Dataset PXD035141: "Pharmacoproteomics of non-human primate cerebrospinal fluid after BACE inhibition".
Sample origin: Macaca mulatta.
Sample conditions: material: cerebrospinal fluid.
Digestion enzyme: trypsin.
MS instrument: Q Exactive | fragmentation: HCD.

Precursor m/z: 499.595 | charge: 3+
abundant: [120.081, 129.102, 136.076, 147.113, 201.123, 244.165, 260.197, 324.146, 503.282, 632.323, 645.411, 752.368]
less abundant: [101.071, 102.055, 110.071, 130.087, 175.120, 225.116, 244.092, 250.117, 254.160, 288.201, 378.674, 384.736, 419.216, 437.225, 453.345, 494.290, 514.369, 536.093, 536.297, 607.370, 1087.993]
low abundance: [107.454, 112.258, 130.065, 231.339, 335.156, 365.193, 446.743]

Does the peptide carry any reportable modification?
No modifications to list.

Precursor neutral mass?
1495.763 Da, which is the difference m/z − 1.00728 multiplied by 3.

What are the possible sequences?
HWLVTDIEGADLK
ID confidence: very strong

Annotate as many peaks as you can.
* 102.055 = E immonium
* 110.071 = H immonium
* 129.102 = y(1)-H2O
* 130.087 = y(1)-NH3
* 147.113 = y(1)
* 201.123 = int(VT)
* 244.092 = int(GAD)
* 260.197 = y(2)
* 324.146 = b(2)
* 419.216 = b(3)-H2O
* 437.225 = b(3)
* 503.282 = y(5)
* 536.297 = b(4)
* 632.323 = y(6)
* 752.368 = b(6)

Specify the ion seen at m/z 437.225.
m/z 437.225 is labelled b(3), which refers to the first 3 residues (HWL), charge 1+.

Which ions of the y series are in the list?
y1, y2, y5 and y6.

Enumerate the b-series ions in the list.
b2, b3, b4 and b6.

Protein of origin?
Phosphatidylethanolamine binding protein 4 (PEBP4, F6S0N0), residues 112 to 124.